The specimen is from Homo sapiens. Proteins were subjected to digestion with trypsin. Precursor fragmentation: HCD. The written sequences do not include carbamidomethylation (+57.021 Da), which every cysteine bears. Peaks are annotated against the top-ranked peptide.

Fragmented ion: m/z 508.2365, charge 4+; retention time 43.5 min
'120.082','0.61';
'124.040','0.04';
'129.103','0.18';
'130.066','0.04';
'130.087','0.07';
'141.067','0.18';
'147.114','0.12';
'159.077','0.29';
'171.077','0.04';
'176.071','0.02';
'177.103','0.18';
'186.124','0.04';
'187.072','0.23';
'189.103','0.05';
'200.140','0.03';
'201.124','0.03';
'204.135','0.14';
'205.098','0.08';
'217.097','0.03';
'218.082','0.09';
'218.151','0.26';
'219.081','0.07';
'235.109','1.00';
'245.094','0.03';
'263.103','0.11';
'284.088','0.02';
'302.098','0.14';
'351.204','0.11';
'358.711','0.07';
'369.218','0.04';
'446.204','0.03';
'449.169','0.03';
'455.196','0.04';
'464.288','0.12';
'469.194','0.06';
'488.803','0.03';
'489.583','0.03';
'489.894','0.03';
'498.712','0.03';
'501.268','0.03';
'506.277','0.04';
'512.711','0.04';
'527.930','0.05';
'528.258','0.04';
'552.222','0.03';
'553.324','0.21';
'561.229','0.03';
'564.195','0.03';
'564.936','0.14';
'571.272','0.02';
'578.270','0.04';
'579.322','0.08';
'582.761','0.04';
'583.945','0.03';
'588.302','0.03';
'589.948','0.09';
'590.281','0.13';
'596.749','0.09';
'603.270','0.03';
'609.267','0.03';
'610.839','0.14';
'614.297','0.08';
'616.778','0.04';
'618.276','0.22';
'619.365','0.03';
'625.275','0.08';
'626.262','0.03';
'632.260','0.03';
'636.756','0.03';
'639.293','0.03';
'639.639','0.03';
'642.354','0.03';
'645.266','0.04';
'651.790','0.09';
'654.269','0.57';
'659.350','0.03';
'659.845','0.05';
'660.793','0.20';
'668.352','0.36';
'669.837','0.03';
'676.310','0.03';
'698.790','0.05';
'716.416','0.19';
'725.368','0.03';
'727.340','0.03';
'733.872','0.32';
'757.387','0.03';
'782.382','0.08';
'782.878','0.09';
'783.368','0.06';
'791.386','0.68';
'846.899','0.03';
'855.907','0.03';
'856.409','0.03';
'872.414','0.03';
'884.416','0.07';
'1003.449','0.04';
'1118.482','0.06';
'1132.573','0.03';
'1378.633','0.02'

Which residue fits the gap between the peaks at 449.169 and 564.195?
A residue mass of 115.027, that of aspartate (D), matches the observed gap of 115.026.

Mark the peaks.
y1: 147.114
y2: 204.135
y3: 351.204
y4: 464.288
y5: 579.322
y8^2: 488.803
y9^2: 553.324
y9^3: 369.218
y10^2: 610.839
y11^2: 668.352
y12^2: 733.872
y12^3: 489.583
y13^2: 791.386
y13^3: 527.930
y14^2: 855.907
y15^2: 884.416
y15^3: 589.948
b2: 263.103
b4: 449.169
b5: 564.195
y1-H2O: 129.103
y1-NH3: 130.087
y2-H2O: 186.124
y11-H2O^2: 659.350
y13-H2O^2: 782.382
y13-NH3^2: 782.878
y14-H2O^2: 846.899
b2-H2O: 245.094
a2: 235.109
int GE-CO: 159.077
int FG-CO: 177.103
int GE: 187.072
int FG: 205.098
int GED-H2O: 284.088
int GED: 302.098
imm. F: 120.082
y15^3 13C: 590.281
y11-H2O^2 13C: 659.845
y14^2 13C: 856.409

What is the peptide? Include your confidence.
N[+0.9840]FGEDMDDERLKDLFGK (confidence 99%)

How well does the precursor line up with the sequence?
The theoretical m/z is 508.2347, which gives an error of +3.5 ppm.

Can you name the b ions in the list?
b2, b4 and b5.

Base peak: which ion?
The peak at m/z 235.109 is assigned to a2, which represents the first 2 residues (NF), charge 1+, minus CO.